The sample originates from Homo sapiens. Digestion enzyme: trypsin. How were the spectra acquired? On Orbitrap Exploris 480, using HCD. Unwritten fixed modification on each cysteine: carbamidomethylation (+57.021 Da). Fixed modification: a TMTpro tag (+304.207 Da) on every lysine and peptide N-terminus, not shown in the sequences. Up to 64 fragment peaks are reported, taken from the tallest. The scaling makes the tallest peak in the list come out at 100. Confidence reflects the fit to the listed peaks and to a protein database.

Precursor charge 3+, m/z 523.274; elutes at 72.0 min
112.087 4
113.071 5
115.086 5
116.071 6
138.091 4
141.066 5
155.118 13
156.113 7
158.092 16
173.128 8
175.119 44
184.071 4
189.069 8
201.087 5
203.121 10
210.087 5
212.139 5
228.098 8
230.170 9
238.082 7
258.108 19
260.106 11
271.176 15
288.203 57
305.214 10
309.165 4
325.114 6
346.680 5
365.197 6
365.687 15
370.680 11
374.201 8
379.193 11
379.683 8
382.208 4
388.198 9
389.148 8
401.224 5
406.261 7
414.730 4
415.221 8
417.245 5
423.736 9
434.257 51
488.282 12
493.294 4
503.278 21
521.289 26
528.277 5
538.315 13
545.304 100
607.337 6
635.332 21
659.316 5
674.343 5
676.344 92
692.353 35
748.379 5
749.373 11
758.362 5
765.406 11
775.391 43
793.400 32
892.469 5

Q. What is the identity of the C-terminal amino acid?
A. That is arginine (R).

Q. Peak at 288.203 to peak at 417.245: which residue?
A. The difference is 129.042, which corresponds to glutamate (E), residue mass 129.043.

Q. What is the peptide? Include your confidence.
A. ESNGTVMGAELR
Probability correct: 99%

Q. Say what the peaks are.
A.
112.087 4 imm. R-17
113.071 5 ?
115.086 5 ?
116.071 6 ?
138.091 4 ?
141.066 5 ?
155.118 13 ?
156.113 7 ?
158.092 16 y1-17
173.128 8 ?
175.119 44 y1
184.071 4 ?
189.069 8 MG internal
201.087 5 AE internal
203.121 10 ?
210.087 5 ?
212.139 5 ?
228.098 8 ?
230.170 9 ?
238.082 7 ?
258.108 19 GAE internal
260.106 11 MGA internal
271.176 15 y2-17
288.203 57 y2
305.214 10 whole tag
309.165 4 ?
325.114 6 ?
346.680 5 ?
365.197 6 ?
365.687 15 ?
370.680 11 ?
374.201 8 ?
379.193 11 ?
379.683 8 ?
382.208 4 ?
388.198 9 ?
389.148 8 MGAE internal
401.224 5 ?
406.261 7 a1
414.730 4 ?
415.221 8 ?
417.245 5 y3
423.736 9 ?
434.257 51 b1
488.282 12 y4
493.294 4 a2
503.278 21 b2-18
521.289 26 b2
528.277 5 y5-17
538.315 13 ?
545.304 100 y5
607.337 6 a3
635.332 21 b3
659.316 5 y6-17
674.343 5 b4-18
676.344 92 y6
692.353 35 b4
748.379 5 ?
749.373 11 ?
758.362 5 ?
765.406 11 a5
775.391 43 b5-18
793.400 32 b5
892.469 5 b6

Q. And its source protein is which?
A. Myosin light chain 4 (MYL4, P12829), residues 145 to 156.

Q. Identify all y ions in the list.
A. y1, y2, y3, y4, y5 and y6.